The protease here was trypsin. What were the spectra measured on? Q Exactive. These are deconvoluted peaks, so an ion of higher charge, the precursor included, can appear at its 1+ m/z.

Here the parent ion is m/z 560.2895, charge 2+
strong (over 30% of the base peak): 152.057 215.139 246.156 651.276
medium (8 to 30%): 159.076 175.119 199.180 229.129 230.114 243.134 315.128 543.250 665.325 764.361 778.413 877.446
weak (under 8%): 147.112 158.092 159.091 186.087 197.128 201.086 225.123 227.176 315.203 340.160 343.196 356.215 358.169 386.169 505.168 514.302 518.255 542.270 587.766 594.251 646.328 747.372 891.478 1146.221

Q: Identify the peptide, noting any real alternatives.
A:
1. EILLGSNMDK: confident, 99%

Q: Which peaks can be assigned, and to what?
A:
* 147.112 = y1
* 215.139 = a2
* 225.123 = b2-H2O
* 243.134 = b2
* 356.215 = b3
* 594.251 = y5
* 651.276 = y6
* 764.361 = y7
* 877.446 = y8

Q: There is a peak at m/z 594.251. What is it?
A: m/z 594.251 is labelled y5, which refers to the last 5 residues (SNMDK), charge 1+.

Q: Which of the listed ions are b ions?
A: b2 and b3.